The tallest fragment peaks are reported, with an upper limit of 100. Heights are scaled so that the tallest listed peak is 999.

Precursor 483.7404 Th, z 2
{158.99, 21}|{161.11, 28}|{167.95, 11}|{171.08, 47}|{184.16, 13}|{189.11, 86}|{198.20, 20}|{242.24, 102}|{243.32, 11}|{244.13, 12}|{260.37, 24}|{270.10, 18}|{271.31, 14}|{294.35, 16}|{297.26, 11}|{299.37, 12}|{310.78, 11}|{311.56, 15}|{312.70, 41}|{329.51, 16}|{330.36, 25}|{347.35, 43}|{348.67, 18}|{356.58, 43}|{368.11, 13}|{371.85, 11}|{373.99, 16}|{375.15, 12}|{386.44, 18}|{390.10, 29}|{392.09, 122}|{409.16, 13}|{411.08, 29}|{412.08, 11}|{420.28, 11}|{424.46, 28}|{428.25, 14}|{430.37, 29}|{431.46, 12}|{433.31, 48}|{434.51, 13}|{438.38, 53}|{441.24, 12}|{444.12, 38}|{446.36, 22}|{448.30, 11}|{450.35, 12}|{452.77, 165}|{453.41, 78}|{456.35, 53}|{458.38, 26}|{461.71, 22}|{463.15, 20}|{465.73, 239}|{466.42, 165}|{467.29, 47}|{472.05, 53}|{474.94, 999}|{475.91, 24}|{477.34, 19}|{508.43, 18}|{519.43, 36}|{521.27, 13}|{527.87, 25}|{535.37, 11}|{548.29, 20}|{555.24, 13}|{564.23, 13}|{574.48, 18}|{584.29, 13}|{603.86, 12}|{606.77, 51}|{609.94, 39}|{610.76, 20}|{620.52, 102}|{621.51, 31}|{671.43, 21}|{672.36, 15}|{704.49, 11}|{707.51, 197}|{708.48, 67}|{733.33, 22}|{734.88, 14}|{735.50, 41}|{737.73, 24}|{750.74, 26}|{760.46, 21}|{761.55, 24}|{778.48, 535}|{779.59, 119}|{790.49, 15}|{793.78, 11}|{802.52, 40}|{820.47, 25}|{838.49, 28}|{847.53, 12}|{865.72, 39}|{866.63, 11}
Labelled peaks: 189.11: b2; 242.24: b3-H2O or y2-H2O; 430.37: b5-H2O; 431.46: b5-H2O M+1; 474.94: precursor-H2O++; 519.43: y5; 620.52: y6; 621.51: y6 M+1; 707.51: y7 or b8; 760.46: y8-H2O; 761.55: y8-NH3; 778.48: y8; 779.59: y8 M+1; 802.52: b9-H2O; 820.47: b9; 865.72: y9; 866.63: y9 M+1
Likeliest peptide: TSASTDGSIK (firm, 99%)
Mods: none
Calculated mass: 965.4666 Da
Intensity explained: 49%
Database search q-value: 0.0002
Order taken from the database: A3-S4, D6-I9

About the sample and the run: The study's record names Bathymodiolus thermophilus and Bathymodiolus azoricus. Experimental condition: material: gill tissue. The peptides come from proteins digested with trypsin. Fragment m/z values are accurate only to about 0.5.